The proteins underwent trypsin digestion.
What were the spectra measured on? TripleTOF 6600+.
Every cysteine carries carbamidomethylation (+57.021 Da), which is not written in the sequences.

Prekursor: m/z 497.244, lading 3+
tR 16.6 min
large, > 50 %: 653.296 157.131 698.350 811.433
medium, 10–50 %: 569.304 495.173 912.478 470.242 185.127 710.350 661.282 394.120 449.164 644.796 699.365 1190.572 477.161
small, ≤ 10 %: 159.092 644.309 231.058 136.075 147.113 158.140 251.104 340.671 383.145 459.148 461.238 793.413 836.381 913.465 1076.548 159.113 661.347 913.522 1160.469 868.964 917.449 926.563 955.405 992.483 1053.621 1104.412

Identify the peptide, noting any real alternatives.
{"ALDDYTIEVDHAK": "99%"}

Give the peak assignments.
* 147.113 = y1 +K
* 470.242 = y4 +DHA
* 569.304 = y5 +V
* 698.350 = y6 +E
* 811.433 = y7 +I
* 912.478 = y8 +T
* 1190.572 = y10 +DY
* 653.296 = y11^2 +D
* 185.127 = b2 +AL
* 340.671 = y6-H2O^2
* 793.413 = y7-H2O
* 644.309 = y11-H2O^2
* 644.796 = y11-NH3^2
* 661.282 = b6-H2O
* 157.131 = a2
* 495.173 = DDYT internal
* 136.075 = immonium Y

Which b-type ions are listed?
b2.